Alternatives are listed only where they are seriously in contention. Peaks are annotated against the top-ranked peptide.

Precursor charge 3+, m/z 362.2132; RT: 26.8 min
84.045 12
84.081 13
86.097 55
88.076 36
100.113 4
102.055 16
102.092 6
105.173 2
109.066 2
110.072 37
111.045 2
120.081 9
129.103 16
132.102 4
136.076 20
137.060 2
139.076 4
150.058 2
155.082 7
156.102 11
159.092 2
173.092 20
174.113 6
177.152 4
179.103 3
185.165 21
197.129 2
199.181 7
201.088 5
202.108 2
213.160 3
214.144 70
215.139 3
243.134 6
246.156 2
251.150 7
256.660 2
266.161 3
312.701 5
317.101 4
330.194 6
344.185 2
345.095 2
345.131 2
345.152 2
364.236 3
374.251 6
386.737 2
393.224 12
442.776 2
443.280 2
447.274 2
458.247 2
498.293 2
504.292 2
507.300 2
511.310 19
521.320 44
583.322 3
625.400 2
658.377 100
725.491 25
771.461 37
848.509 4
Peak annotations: 84.05 (imm(E-H2O)); 84.08 (imm(K-NH3)); 86.10 (imm(L/I)); 102.06 (imm(E)); 110.07 (imm(H)); 120.08 (imm(F)); 173.09 (a2); 201.09 (b2); 215.14 (int. EI-CO); 243.13 (int. EI); 251.15 (int. LH); 266.16 (int. HK); 364.24 (int. ILH); 393.22 (y3); 442.78 (y7²⁺); 498.29 (y8-H2O²⁺); 504.29 (y4-NH3); 507.30 (y8²⁺); 521.32 (y4); 658.38 (y5); 771.46 (y6)
Leading candidate: AEILHKARF
Assignment confidence: high
Mods: none | Elemental formula: C50H81N15O12 | Mass error: -1.1 ppm | Share of listed intensity explained: 54% | Order not shown by the fragments: A7-F9

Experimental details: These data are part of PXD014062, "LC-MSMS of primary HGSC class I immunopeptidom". Material from Homo sapiens was analysed. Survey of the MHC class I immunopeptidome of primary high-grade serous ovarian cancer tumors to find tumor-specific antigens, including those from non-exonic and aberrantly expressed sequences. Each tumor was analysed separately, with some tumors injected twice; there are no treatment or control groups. Sample conditions: material: ovarian tumor tissue; clinical group: high-grade serous ovarian carcinoma; extract: MHC class I immunoprecipitated peptides (W6/32). The peptides were measured without protease digestion. Recorded on Q Exactive HF.